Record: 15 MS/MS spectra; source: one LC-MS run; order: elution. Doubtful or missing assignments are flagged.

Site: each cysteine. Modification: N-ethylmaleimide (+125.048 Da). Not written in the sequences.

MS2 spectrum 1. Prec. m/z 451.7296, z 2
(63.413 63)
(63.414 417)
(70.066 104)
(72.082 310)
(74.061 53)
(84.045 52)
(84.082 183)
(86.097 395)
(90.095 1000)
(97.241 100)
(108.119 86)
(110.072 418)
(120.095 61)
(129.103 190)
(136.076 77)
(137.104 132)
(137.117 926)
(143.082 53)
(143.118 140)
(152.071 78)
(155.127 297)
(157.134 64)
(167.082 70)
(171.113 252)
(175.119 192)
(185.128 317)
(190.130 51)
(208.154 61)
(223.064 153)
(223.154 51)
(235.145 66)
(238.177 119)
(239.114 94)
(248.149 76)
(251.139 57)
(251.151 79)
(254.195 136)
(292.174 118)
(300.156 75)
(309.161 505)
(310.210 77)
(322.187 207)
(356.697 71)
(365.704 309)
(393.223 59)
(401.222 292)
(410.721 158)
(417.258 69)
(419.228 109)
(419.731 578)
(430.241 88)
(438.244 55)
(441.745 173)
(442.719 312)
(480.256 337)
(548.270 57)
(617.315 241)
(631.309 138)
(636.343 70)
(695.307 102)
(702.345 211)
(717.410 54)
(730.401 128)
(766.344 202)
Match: K(+8.01)AM(+15.99)EAYR(+10.01) (prob. 0.85)
Chemical formula: C25[13C]12H61N5[15N]6O12S; Error: -0.0 ppm; Matched intensity: 16%; Backbone bonds with an ion: 5 of 6; Neutral mass: 901.445 Da
Interpreted peaks: 84.05 -> imm(E-H2O), 136.08 -> imm(Y), 185.13 -> y1, 208.15 -> b2, 419.23 -> y3, 419.73 -> prec-CH4SO^2, 548.27 -> y4, 631.31 -> y5-CH4SO, 695.31 -> y5, 702.35 -> y6-CH4SO, 766.34 -> y6

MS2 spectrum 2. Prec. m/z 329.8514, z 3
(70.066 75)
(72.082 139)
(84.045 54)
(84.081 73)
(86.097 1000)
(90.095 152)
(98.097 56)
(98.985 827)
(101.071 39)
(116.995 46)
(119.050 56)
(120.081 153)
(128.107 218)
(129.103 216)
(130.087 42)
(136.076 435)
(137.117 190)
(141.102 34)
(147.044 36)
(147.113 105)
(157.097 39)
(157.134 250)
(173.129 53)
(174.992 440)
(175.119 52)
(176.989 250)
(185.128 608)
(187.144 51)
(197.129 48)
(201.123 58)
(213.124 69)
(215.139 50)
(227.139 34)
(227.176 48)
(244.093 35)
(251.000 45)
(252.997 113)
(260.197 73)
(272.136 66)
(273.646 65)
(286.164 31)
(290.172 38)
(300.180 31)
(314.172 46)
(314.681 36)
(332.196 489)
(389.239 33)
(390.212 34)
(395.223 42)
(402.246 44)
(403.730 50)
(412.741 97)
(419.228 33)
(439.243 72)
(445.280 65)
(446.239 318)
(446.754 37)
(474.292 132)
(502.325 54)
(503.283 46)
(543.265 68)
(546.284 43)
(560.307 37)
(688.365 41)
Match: YK(+8.01)QDLFR(+10.01) (prob. 0.99)
Chemical formula: C33[13C]12H68N6[15N]6O12; Error: +2.0 ppm; Matched intensity: 38%; Backbone bonds with an ion: 6 of 6; Neutral mass: 986.532 Da
Interpreted peaks: 84.05 -> imm(Q-NH3), 86.10 -> imm(L/I), 101.07 -> imm(Q), 120.08 -> imm(F), 136.08 -> imm(Y), 185.13 -> y1, 272.14 -> b4^2, 300.18 -> b2, 332.20 -> y2, 412.74 -> y6^2, 445.28 -> y3, 543.27 -> b4, 560.31 -> y4, 688.37 -> y5

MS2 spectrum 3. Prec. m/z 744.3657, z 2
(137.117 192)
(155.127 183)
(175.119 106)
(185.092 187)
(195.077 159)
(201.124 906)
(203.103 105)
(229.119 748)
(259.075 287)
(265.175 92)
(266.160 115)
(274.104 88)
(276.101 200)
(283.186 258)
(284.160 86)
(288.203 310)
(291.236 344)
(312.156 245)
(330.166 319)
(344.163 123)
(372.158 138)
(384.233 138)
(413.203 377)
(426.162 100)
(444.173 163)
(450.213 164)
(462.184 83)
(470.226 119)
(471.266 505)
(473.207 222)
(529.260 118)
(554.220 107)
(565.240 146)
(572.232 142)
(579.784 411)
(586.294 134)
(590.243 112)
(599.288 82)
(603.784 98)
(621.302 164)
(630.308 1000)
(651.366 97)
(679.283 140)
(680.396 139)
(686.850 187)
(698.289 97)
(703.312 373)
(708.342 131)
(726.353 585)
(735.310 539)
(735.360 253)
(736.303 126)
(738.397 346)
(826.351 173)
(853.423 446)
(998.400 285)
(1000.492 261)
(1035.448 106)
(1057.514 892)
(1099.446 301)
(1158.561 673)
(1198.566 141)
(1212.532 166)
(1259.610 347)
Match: DLTTGFDSSTGDK(+8.01)K(+8.01) (prob. 0.99)
Chemical formula: C49[13C]12H98N12[15N]4O26; Error: +3.1 ppm; Matched intensity: 55%; Backbone bonds with an ion: 10 of 13; Neutral mass: 1486.717 Da
Interpreted peaks: 137.12 -> y1-H2O, 155.13 -> y1, 185.09 -> int TT-H2O, 201.12 -> a2, 203.10 -> int TT, 229.12 -> b2, 274.10 -> int TGD, 291.24 -> y2, 312.16 -> b3-H2O, 330.17 -> b3, 413.20 -> b4-H2O, 470.23 -> b5-H2O, 529.26 -> y10^2, 579.78 -> y11^2, 621.30 -> y12-H2O^2, 630.31 -> y12^2, 651.37 -> y6, 686.85 -> y13^2, 735.36 -> prec-H2O^2, 738.40 -> y7, 853.42 -> y8, 1000.49 -> y9, 1057.51 -> y10, 1158.56 -> y11, 1259.61 -> y12

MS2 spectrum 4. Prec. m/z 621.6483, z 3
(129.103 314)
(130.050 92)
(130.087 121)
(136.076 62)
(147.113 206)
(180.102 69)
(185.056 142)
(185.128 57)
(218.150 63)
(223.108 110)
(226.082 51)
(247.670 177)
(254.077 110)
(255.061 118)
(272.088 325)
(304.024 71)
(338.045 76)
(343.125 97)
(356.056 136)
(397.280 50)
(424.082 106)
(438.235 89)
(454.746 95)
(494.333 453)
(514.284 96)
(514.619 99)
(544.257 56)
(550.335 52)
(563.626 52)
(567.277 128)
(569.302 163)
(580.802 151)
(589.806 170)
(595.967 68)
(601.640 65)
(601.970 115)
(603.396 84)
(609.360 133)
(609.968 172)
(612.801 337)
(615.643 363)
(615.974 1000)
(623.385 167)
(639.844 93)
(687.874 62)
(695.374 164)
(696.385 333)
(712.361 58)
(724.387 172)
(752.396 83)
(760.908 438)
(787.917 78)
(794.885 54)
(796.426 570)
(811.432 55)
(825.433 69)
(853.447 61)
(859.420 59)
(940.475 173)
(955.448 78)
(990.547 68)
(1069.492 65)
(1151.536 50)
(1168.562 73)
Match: (+42.01)-DNAEIRVDNVKEYQK (prob. 0.50)
Neutral mass: 1861.923 Da
Interpreted peaks: 129.10 -> y1-H2O, 130.05 -> a1, 130.09 -> y1-NH3, 136.08 -> imm(Y), 147.11 -> y1, 254.08 -> b2-H2O, 255.06 -> b2-NH3, 272.09 -> b2, 343.13 -> b3, 438.24 -> y3, 454.75 -> y7^2, 567.28 -> y4, 569.30 -> y14^3, 615.64 -> prec-H2O^3, 615.97 -> prec-NH3^3, 639.84 -> y10^2, 687.87 -> y11-NH3^2, 695.37 -> y5, 696.39 -> y11^2, 752.40 -> y12-NH3^2, 760.91 -> y12^2, 787.92 -> y13-NH3^2, 794.89 -> b13^2, 796.43 -> y13^2, 853.45 -> y14^2, 955.45 -> b8, 1069.49 -> b9, 1151.54 -> b10-NH3, 1168.56 -> b10

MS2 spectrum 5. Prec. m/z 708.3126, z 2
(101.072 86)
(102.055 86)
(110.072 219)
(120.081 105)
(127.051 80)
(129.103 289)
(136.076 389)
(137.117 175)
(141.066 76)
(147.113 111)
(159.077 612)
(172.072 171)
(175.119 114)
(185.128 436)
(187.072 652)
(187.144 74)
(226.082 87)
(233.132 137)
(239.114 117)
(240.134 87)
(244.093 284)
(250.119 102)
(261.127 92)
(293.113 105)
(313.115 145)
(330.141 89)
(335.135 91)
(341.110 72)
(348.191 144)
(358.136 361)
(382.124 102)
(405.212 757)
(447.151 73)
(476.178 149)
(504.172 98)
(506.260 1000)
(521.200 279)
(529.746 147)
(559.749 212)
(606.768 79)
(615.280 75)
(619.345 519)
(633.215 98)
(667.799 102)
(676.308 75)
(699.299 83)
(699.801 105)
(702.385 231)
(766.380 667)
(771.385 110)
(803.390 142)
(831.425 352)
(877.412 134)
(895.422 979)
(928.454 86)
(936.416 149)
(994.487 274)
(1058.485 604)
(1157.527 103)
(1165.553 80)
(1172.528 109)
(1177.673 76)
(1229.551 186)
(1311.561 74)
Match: DAGNYEM(+15.99)ITGYR(+10.01) (prob. 0.99)
Chemical formula: C53[13C]6H88N12[15N]4O22S; Error: +3.1 ppm; Matched intensity: 77%; Backbone bonds with an ion: 10 of 11; Neutral mass: 1414.611 Da
Interpreted peaks: 102.06 -> imm(E), 136.08 -> imm(Y), 159.08 -> a2, 172.07 -> int GN, 185.13 -> y1, 187.07 -> b2, 226.08 -> b3-H2O, 233.13 -> int M(+15.99)I-CO, 244.09 -> b3, 261.13 -> int M(+15.99)I, 293.11 -> int YE, 330.14 -> a4, 335.14 -> int GNY, 341.11 -> b4-NH3, 348.19 -> y2, 358.14 -> b4, 405.21 -> y3, 504.17 -> b5-NH3, 506.26 -> y4, 521.20 -> b5, 529.75 -> y8^2, 606.77 -> y10-NH3^2, 615.28 -> y10^2, 619.35 -> y5, 633.22 -> b6-NH3, 676.31 -> prec-CH4SO^2, 699.30 -> prec-H2O^2, 699.80 -> prec-NH3^2, 702.39 -> y6-CH4SO, 766.38 -> y6, 831.43 -> y7-CH4SO, 877.41 -> y7-H2O, 895.42 -> y7, 994.49 -> y8-CH4SO, 1058.49 -> y8, 1165.55 -> y10-CH4SO, 1172.53 -> y9, 1229.55 -> y10

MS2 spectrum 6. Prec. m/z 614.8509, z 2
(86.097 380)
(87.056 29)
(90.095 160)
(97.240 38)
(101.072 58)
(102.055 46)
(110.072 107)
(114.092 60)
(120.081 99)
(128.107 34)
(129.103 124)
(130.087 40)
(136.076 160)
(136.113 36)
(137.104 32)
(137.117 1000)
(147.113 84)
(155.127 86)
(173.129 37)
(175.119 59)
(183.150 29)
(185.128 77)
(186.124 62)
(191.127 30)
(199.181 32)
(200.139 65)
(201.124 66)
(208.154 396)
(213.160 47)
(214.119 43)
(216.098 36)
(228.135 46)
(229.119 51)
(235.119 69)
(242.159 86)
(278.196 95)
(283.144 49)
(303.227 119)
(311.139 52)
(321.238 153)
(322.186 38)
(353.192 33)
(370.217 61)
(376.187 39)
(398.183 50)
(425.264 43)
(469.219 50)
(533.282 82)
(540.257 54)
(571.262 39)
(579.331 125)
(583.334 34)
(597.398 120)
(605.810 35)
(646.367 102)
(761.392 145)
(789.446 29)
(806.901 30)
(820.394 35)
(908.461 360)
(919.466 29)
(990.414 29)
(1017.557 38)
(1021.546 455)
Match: AK(+8.01)LFDLYQSK(+8.01) (prob. 0.99)
Chemical formula: C45[13C]12H89N9[15N]4O16; Error: +3.1 ppm; Matched intensity: 66%; Backbone bonds with an ion: 9 of 9; Neutral mass: 1227.687 Da
Interpreted peaks: 86.10 -> imm(L/I), 101.07 -> imm(Q), 120.08 -> imm(F), 136.08 -> imm(Y), 137.12 -> y1-H2O, 155.13 -> y1, 191.13 -> b2-NH3, 201.12 -> int DL-CO, 208.15 -> b2, 216.10 -> int QS, 229.12 -> int DL, 242.16 -> y2, 303.23 -> b3-H2O, 321.24 -> b3, 353.19 -> y3-NH3, 370.22 -> y3, 376.19 -> int LFD, 533.28 -> y4, 579.33 -> y9^2, 583.33 -> b5, 646.37 -> y5, 761.39 -> y6, 908.46 -> y7, 1021.55 -> y8

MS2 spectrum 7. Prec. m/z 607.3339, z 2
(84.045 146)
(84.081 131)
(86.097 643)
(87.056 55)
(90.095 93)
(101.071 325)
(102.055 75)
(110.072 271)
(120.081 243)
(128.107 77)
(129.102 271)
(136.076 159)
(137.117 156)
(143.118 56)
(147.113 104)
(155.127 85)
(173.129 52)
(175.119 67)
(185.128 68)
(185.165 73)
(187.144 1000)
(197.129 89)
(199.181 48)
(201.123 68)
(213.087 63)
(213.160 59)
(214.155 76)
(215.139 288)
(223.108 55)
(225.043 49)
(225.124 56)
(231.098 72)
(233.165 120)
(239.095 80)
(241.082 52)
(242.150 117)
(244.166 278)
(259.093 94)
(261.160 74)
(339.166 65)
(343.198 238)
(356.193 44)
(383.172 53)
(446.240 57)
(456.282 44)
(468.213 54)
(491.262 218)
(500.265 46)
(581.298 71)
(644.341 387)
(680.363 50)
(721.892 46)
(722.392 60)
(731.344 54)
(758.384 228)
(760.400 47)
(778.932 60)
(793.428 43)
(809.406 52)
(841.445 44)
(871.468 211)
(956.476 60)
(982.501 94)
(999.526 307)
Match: TIQLNPTW(+15.99)PK (prob. 0.75)
Neutral mass: 1212.653 Da
Interpreted peaks: 84.05 -> imm(Q-NH3), 84.08 -> imm(K-NH3), 86.10 -> imm(L/I), 87.06 -> imm(N), 101.07 -> imm(Q), 129.10 -> y1-H2O, 147.11 -> y1, 187.14 -> a2, 197.13 -> b2-H2O, 214.16 -> int IQ-CO, 215.14 -> b2, 242.15 -> int IQ, 244.17 -> y2, 343.20 -> b3, 356.19 -> int QLN, 446.24 -> y3, 456.28 -> b4, 491.26 -> y8-H2O^2, 500.27 -> y8^2, 644.34 -> y5, 758.38 -> y6, 871.47 -> y7, 982.50 -> y8-NH3, 999.53 -> y8

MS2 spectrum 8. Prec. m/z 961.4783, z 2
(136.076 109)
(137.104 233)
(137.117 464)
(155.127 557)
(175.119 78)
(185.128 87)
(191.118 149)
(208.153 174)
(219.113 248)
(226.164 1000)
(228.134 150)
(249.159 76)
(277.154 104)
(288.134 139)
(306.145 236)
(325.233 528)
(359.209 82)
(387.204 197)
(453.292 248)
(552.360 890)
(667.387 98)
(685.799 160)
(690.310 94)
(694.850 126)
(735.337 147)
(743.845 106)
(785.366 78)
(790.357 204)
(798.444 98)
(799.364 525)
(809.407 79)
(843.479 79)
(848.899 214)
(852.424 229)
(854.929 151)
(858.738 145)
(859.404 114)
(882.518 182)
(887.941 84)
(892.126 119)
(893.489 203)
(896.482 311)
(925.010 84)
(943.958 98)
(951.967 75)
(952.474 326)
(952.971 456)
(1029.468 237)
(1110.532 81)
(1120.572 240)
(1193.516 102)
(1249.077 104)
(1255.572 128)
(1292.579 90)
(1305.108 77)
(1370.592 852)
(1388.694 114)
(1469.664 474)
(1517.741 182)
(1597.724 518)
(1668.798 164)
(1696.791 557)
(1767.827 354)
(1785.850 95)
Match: FASVETCR(+10.01)PEDVQVAK(+8.01) (prob. 0.99)
Chemical formula: C70[13C]12H130N16[15N]6O28S; Error: +2.6 ppm; Matched intensity: 77%; Backbone bonds with an ion: 12 of 15; Neutral mass: 1920.942 Da
Interpreted peaks: 137.12 -> y1-H2O, 155.13 -> y1, 191.12 -> a2, 208.15 -> y2-H2O, 219.11 -> b2, 226.16 -> y2, 228.13 -> int VQ, 288.13 -> b3-H2O, 306.15 -> b3, 325.23 -> y3, 387.20 -> b4-H2O, 453.29 -> y4, 552.36 -> y5, 667.39 -> y6, 685.80 -> b11^2, 694.85 -> y11^2, 735.34 -> b12^2, 790.36 -> b13-H2O^2, 799.36 -> b13^2, 848.90 -> b14^2, 852.42 -> y14^2, 887.94 -> y15^2, 893.49 -> y8, 952.47 -> prec-H2O^2, 952.97 -> prec-NH3^2, 1029.47 -> b8, 1255.57 -> b10, 1370.59 -> b11, 1388.69 -> y11, 1469.66 -> b12, 1517.74 -> y12, 1597.72 -> b13, 1668.80 -> a14, 1696.79 -> b14, 1767.83 -> b15

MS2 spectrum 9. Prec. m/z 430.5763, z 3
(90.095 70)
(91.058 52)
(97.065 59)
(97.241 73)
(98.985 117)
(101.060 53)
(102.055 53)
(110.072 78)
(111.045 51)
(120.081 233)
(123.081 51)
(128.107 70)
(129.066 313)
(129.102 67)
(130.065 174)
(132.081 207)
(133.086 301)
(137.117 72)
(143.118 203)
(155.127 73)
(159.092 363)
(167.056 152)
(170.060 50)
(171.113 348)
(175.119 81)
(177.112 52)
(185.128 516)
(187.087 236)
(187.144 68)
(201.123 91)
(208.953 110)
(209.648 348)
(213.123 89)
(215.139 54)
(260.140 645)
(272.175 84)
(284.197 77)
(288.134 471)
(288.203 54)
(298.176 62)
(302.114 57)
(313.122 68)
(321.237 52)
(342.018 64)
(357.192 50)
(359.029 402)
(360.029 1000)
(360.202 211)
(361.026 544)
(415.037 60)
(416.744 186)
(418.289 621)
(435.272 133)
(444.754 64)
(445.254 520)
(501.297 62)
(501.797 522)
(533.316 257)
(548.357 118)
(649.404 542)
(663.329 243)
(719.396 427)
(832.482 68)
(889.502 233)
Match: TWLGLWDPK(+8.01)R(+10.01) (prob. 0.99)
Chemical formula: C49[13C]12H90N10[15N]6O14; Error: +1.8 ppm; Matched intensity: 48%; Backbone bonds with an ion: 8 of 9; Neutral mass: 1288.707 Da
Interpreted peaks: 143.12 -> int LG-CO, 159.09 -> imm(W), 171.11 -> int LG, 185.13 -> y1, 209.65 -> y3^2, 260.14 -> a2, 284.20 -> int LGL, 288.13 -> b2, 302.11 -> int WD, 321.24 -> y2, 357.19 -> int WLG, 360.20 -> y5^2, 416.74 -> y6^2, 418.29 -> y3, 445.25 -> y7^2, 501.80 -> y8^2, 533.32 -> y4, 719.40 -> y5, 832.48 -> y6, 889.50 -> y7

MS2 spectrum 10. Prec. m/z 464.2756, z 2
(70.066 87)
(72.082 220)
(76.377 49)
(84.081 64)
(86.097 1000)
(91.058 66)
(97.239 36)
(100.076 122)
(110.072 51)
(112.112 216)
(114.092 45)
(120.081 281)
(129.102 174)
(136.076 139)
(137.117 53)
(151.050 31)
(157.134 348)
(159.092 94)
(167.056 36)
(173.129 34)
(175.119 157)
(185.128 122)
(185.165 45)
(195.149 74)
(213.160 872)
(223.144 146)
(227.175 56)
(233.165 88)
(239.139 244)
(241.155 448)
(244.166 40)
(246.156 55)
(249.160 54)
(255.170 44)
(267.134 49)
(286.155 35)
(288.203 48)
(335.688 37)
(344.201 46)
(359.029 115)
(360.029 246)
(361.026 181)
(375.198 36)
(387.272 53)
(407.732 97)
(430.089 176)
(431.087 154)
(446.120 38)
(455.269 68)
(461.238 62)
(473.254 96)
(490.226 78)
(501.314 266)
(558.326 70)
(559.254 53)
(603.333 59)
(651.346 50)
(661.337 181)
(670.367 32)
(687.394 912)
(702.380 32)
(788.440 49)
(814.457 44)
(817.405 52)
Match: (+26.02)-ITWNVIR (prob. 0.50)
Neutral mass: 926.537 Da
Interpreted peaks: 72.08 -> imm(V), 86.10 -> imm(L/I), 112.11 -> a1, 159.09 -> imm(W), 175.12 -> y1, 213.16 -> a2, 223.14 -> b2-H2O, 241.16 -> b2, 288.20 -> y2, 335.69 -> y5-NH3^2, 344.20 -> y5^2, 387.27 -> y3, 455.27 -> prec-H2O^2, 501.31 -> y4, 670.37 -> y5-NH3, 687.39 -> y5, 788.44 -> y6

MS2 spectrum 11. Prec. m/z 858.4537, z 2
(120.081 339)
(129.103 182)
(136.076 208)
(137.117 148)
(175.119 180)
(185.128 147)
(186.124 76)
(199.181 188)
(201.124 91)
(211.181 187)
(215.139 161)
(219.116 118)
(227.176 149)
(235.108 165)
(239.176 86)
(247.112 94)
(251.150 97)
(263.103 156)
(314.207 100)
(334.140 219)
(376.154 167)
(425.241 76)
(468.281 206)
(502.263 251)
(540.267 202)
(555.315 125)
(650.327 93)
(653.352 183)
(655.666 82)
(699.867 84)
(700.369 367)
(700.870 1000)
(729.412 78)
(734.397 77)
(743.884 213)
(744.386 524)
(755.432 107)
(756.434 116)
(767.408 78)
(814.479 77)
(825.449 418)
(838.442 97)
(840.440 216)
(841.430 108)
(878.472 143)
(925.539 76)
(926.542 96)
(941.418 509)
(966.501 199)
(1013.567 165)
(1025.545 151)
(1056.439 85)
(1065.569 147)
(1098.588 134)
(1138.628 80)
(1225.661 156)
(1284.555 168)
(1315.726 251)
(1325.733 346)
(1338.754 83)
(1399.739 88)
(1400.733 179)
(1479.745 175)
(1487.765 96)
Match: M(+15.99)VELSLFTFKPTER selected as M+2 (prob. 0.99)
Chemical formula: C78H124N18O23S; Matched intensity: 21%; Backbone bonds with an ion: 8 of 13; Neutral mass: 1714.893 Da (M+2 peak)
Interpreted peaks: 120.08 -> imm(F), 175.12 -> y1, 219.12 -> a2, 247.11 -> b2, 376.15 -> b3, 425.24 -> b4-CH4SO, 502.26 -> y4, 734.40 -> y12^2, 825.45 -> prec-CH4SO^2, 878.47 -> y7, 1025.55 -> y8, 1138.63 -> y9, 1225.66 -> y10, 1338.75 -> y11

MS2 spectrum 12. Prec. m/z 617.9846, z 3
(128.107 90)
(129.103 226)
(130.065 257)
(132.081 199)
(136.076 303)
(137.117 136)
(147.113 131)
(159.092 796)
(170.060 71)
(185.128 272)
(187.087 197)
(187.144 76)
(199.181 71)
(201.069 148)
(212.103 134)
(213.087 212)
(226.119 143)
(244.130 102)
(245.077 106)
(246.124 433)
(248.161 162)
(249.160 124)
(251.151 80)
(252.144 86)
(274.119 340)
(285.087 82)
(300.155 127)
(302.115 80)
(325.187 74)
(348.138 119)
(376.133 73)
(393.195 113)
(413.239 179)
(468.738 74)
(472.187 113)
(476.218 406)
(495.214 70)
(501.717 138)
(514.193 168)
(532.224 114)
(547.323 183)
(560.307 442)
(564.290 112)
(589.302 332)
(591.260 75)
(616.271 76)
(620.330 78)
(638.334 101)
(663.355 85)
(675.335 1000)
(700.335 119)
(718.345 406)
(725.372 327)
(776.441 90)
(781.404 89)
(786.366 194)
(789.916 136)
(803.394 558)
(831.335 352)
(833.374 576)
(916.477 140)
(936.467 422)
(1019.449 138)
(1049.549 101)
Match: SWDK(+8.01)LSPNLQDFLDR(+10.01) (prob. 0.99)
Chemical formula: C70[13C]12H124N16[15N]6O26; Error: +2.0 ppm; Matched intensity: 49%; Backbone bonds with an ion: 10 of 14; Neutral mass: 1850.932 Da
Interpreted peaks: 159.09 -> imm(W), 185.13 -> y1, 212.10 -> int PN, 246.12 -> a2, 252.14 -> int DK(+8.01), 274.12 -> b2, 300.16 -> y2, 302.12 -> int WD, 325.19 -> int PNL, 393.20 -> y6-H2O^2, 413.24 -> y3, 468.74 -> b8^2, 560.31 -> y4, 564.29 -> y9^2, 620.33 -> b5-H2O, 638.33 -> b5, 675.34 -> y5, 725.37 -> b6, 781.40 -> y13-NH3^2, 786.37 -> y6-NH3, 789.92 -> y13^2, 803.39 -> y6, 916.48 -> y7, 936.47 -> b8, 1049.55 -> b9

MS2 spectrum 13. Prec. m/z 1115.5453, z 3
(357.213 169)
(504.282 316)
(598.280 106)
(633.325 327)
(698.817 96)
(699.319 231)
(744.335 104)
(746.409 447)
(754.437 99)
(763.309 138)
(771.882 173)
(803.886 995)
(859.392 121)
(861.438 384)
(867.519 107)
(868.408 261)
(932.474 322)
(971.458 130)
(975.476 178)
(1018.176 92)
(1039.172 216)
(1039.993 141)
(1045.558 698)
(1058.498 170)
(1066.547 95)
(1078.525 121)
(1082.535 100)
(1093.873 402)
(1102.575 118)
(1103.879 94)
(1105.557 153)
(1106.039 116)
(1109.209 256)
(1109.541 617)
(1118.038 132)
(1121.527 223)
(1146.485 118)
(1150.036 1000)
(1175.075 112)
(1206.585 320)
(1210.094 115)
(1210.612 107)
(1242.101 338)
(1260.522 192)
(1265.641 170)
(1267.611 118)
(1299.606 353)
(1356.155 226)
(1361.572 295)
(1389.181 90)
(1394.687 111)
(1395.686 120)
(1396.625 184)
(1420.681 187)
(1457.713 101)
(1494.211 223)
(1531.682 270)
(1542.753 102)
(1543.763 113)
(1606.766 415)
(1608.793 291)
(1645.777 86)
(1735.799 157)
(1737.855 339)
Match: LDKFELDALGYETIEPIGGSHSNITSM(+15.99)FSR selected as M+1 (prob. 0.99)
Chemical formula: C147H227N37O50S; Matched intensity: 79%; Backbone bonds with an ion: 18 of 29; Neutral mass: 3343.614 Da (M+1 peak)
Interpreted peaks: 357.21 -> b3, 504.28 -> b4, 598.28 -> y10^2, 633.33 -> b5, 698.82 -> y13^2, 699.32 -> y13^2+i, 744.34 -> y6, 746.41 -> b6, 771.88 -> y15-CH4SO^2, 803.89 -> y15^2, 861.44 -> b7, 868.41 -> y16^2, 932.47 -> b8, 971.46 -> y8, 975.48 -> y18^2, 1039.17 -> y28^3, 1039.99 -> y19^2, 1045.56 -> b9, 1058.50 -> y9, 1093.87 -> prec-CH4SO^3, 1102.58 -> b10, 1109.21 -> prec-H2O^3, 1109.54 -> prec-NH3^3, 1118.04 -> y21-CH4SO^2, 1121.53 -> y20^2, 1150.04 -> y21^2, 1206.59 -> y22^2, 1210.09 -> y23-CH4SO^2, 1242.10 -> y23^2, 1265.64 -> b11, 1267.61 -> y24-CH4SO^2, 1299.61 -> y24^2, 1356.16 -> y25^2, 1394.69 -> b12, 1395.69 -> b12+i, 1396.63 -> y13, 1420.68 -> y26^2, 1494.21 -> y27^2, 1606.77 -> y15, 1735.80 -> y16, 1737.86 -> b15

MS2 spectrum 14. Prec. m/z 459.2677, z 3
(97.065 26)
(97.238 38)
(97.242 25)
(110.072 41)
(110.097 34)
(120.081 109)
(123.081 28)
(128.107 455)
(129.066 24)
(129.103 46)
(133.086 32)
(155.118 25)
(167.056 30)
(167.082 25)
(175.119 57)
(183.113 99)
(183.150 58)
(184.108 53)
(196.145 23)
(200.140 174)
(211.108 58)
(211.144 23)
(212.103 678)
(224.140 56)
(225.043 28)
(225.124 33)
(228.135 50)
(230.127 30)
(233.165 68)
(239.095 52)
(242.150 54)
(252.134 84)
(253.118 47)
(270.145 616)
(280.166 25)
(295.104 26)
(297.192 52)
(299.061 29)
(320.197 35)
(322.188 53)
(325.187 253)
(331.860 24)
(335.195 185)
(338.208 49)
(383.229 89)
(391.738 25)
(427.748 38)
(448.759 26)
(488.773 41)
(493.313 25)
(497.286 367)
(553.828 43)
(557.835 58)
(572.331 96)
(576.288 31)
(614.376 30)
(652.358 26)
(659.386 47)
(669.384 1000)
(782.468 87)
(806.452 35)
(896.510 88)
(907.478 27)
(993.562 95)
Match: (+42.01)-LNIPNIPLHFR (prob. 0.70)
Neutral mass: 1374.781 Da
Interpreted peaks: 110.07 -> imm(H), 120.08 -> imm(F), 128.11 -> a1, 175.12 -> y1, 183.15 -> int IP-CO, 184.11 -> int PN-CO, 200.14 -> int NI-CO, 211.14 -> int IP, 212.10 -> int PN, 228.14 -> int NI, 230.13 -> y3^2, 242.15 -> a2, 252.13 -> b2-H2O, 253.12 -> b2-NH3, 270.15 -> b2, 322.19 -> y2, 325.19 -> int NIP, 331.86 -> y8^3, 335.20 -> y5^2, 383.23 -> b3, 391.74 -> y6^2, 448.76 -> y7^2, 488.77 -> y8-NH3^2, 497.29 -> y8^2, 553.83 -> y9^2, 572.33 -> y4, 652.36 -> y5-NH3, 669.38 -> y5, 782.47 -> y6, 896.51 -> y7, 993.56 -> y8

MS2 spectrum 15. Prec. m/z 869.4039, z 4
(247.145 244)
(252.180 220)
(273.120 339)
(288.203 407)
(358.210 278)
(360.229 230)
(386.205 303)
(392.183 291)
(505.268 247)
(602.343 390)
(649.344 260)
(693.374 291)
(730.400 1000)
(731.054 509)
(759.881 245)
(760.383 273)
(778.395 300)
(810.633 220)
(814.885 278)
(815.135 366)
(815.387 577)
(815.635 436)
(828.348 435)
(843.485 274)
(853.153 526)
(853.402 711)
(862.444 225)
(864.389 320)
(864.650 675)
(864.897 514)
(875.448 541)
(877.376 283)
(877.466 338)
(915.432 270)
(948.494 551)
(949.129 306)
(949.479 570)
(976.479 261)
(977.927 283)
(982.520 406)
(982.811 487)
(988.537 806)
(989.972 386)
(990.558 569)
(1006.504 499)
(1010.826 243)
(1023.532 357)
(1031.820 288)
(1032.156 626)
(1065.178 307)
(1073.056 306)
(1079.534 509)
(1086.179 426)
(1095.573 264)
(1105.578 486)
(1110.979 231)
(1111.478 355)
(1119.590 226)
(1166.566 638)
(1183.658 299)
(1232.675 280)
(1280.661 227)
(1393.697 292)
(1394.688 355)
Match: TDYM(+15.99)TTLEKEYEYRDEHFDFIQQWIR selected as M+2 (prob. 0.99)
Chemical formula: C157H222N38O50S; Matched intensity: 41%; Backbone bonds with an ion: 12 of 25; Neutral mass: 3473.586 Da (M+2 peak)
Interpreted peaks: 288.20 -> y2, 602.34 -> y4, 730.40 -> y5, 759.88 -> y11^2, 760.38 -> y11^2+i, 814.89 -> y24^4, 815.14 -> y24^4+i, 815.39 -> y24^4+2i, 815.64 -> y24^4+3i, 828.35 -> b19^3, 843.49 -> y6, 864.65 -> prec-NH3^4, 864.90 -> prec-NH3^4+i, 877.38 -> b20^3, 949.13 -> y21^3, 977.93 -> b15^2, 982.81 -> y22^3, 990.56 -> y7, 1031.82 -> y23^3, 1032.16 -> y23^3+i, 1086.18 -> y24^3, 1105.58 -> y8, 1110.98 -> b17^2, 1111.48 -> b17^2+i

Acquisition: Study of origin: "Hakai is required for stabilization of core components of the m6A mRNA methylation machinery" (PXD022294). The biological source of the sample is Drosophila melanogaster. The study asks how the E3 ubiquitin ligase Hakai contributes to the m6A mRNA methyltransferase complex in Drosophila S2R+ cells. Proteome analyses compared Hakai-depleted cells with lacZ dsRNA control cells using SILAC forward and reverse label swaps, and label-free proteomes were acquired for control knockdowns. S2R+ cells depleted by dsRNA over 6 days, MG132 for 6 h before RIPA lysis; SILAC heavy/light lysates mixed 1:1, in-gel trypsin digestion, C18 StageTips; LC-MS/MS on Q Exactive Plus, MaxQuant quantification. The sample: strain: S2R+; material: cells; silac mix: Hakai knockdown (heavy) vs lacZ control knockdown (light), forward. The protease used was trypsin. Acquisition details: instrument Q Exactive Plus, fragmentation HCD.